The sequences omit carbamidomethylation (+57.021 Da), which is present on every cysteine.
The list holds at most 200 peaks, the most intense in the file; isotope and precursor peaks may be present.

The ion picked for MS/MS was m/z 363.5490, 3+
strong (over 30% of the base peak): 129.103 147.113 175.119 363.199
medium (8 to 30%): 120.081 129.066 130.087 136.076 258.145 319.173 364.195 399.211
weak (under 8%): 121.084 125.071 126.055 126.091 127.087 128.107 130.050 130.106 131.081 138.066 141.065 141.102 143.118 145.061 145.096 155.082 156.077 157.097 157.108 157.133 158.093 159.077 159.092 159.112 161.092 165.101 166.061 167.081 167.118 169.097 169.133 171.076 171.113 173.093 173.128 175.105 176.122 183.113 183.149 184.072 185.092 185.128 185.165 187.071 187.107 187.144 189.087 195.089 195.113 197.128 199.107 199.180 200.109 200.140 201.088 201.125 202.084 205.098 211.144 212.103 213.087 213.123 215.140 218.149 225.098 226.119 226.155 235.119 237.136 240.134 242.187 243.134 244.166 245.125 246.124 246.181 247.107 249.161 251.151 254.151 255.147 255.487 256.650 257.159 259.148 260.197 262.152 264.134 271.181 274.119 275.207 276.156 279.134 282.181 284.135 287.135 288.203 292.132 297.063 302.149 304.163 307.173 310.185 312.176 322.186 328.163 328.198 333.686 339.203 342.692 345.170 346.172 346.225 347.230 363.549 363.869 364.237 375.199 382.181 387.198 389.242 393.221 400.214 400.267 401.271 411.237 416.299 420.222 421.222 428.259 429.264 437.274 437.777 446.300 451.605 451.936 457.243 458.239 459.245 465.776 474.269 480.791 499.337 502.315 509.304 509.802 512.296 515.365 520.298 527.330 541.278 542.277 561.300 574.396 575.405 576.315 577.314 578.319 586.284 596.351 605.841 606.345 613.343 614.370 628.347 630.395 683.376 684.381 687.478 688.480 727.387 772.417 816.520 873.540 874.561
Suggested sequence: AGSGELKVTVK
Confidence in the match: confident, 99%
Lower-ranked matches: -
Chemical formula: C47H85N13O16 | Calculated mass: 1087.6237 Da | Cleavages seen: 10 of 10 | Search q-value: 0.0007 | Measured neutral mass: 1087.625 Da | Residues the ladder does not order: none
Peak annotations: b2 129.066 | y1-H2O 129.103 | y1-NH3 130.087 | y1-H2O iso1 130.106 | y1 147.113 | y4-NH3^2 215.140 | y2 246.181 | y3 347.230 | precursor^3 363.549 | y8^2 437.274 | y8^2 iso1 437.777 | y4 446.300 | y9^2 480.791 | y10^2 509.304 | y10^2 iso1 509.802 | y5 574.396 | y5 iso1 575.405 | y6 687.478 | y6 iso1 688.480 | y7 816.520 | y8 873.540

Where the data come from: Sample from Homo sapiens. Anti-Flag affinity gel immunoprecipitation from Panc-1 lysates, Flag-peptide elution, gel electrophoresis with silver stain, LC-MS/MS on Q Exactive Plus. Experimental condition: strain: Panc-1; material: pancreatic ductal adenocarcinoma cells; treatment: pull-down with bait Flag-PAI-1; extract: anti-Flag immunoprecipitate. Enzyme: trypsin. Instrument: Q Exactive Plus (fragmentation by HCD).